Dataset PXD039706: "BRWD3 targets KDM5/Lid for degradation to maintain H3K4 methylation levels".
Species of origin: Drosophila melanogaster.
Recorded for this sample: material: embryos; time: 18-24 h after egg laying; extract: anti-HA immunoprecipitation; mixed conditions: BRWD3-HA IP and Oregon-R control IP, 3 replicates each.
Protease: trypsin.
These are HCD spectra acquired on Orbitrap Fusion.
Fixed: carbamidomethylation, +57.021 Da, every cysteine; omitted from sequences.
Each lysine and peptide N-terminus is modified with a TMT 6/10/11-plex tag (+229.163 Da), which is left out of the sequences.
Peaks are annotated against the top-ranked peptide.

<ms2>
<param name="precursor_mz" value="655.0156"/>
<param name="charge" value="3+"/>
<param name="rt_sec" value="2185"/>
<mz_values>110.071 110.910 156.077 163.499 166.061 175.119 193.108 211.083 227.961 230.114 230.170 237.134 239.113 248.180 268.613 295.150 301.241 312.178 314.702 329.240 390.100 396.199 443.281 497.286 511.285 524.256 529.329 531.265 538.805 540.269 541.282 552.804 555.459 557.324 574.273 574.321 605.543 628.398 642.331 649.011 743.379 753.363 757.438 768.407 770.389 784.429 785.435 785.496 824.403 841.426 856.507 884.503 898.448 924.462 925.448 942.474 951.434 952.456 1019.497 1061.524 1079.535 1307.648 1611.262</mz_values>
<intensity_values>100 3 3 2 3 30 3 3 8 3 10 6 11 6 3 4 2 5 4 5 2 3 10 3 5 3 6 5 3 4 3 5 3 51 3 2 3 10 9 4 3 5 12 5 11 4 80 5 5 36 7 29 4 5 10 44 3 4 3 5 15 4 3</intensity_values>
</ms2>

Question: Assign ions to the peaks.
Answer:
m/z 175.12: y1 +R
m/z 312.18: y2 +H
m/z 541.28: y4 +QT
m/z 642.33: y5 +T
m/z 770.39: y6 +Q
m/z 841.43: y7 +A
m/z 942.47: y8 +T
m/z 1079.54: y9 +H
m/z 540.27: y9^2
m/z 1307.65: y11 +EV
m/z 329.24: b1 +V
m/z 443.28: b2 +N
m/z 557.32: b3 +N
m/z 785.44: b5 +VE
m/z 884.50: b6 +V
m/z 511.29: b7^2 +H
m/z 295.15: y2-NH3
m/z 396.20: y3-NH3
m/z 524.26: y4-NH3
m/z 753.36: y6-NH3
m/z 824.40: y7-NH3
m/z 924.46: y8-H2O
m/z 925.45: y8-NH3
m/z 1061.52: y9-H2O
m/z 531.27: y9-H2O^2
m/z 768.41: b5-NH3
m/z 552.80: b8-H2O^2
m/z 301.24: a1
m/z 529.33: a3
m/z 757.44: a5
m/z 856.51: a6
m/z 649.01: precursor-H2O^3
m/z 230.11: internal-QT
m/z 237.13: internal-VH
m/z 239.11: internal-HT
m/z 110.07: imm. H
m/z 230.17: tag ion

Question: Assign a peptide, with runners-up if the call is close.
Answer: VNNVEVHTAQTQTHR (confident, 99%)